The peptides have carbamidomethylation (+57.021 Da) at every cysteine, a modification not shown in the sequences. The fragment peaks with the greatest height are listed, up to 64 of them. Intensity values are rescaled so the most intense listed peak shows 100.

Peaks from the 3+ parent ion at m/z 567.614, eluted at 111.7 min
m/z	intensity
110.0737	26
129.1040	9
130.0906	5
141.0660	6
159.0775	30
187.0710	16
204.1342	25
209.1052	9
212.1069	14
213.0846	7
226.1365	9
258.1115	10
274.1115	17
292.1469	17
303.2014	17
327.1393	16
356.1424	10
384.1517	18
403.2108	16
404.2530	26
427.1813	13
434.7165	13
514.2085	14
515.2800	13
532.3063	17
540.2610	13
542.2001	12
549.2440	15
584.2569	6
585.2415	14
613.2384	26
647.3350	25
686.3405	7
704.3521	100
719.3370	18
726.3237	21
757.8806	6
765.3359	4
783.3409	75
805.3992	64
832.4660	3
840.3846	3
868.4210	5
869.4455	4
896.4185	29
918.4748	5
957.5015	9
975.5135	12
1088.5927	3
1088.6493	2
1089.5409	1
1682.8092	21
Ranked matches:
1. DAAM(ox)HALGLTGDQTVGK (99%)
Modified residues: oxidation on M4
Molecular formula: C70H117N21O26S
Theoretical neutral mass: 1699.8199 Da
Explained intensity: 73%
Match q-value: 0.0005
Observed mass: 1699.820 Da
Order not fixed by the main ion series: D1-A2, M4-H5, G16-K17
Peaks accounted for:
204.1342 y2+
303.2014 y3+
404.2530 y4+
532.3063 y5+
647.3350 y6+
704.3521 y7+
805.3992 y8+
403.2108 y8++
918.4748 y9+
975.5135 y10+
1088.5927 y11+
757.8806 y15++
187.0710 b2+
258.1115 b3+
542.2001 b5+
613.2384 b6+
726.3237 b7+
783.3409 b8+
896.4185 b9+
515.2800 y5-NH3+
686.3405 y7-H2O+
957.5015 y10-H2O+
549.2440 b6-CH4SO+
765.3359 b8-H2O+
159.0775 a2+
514.2085 a5+
585.2415 a6+
110.0737 Imm-H

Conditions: The study asks how abscisic acid signalling through protein phosphorylation changes during after-ripening, when barley seed dormancy is lost. Phosphoproteomes of embryos from barley grains were compared. Conditions of this sample: organism: Hordeum vulgare; material: seed embryo; extract: phosphopeptide enrichment (HAMMOC). Cleavage enzyme: trypsin. Analysis was carried out on TripleTOF 5600.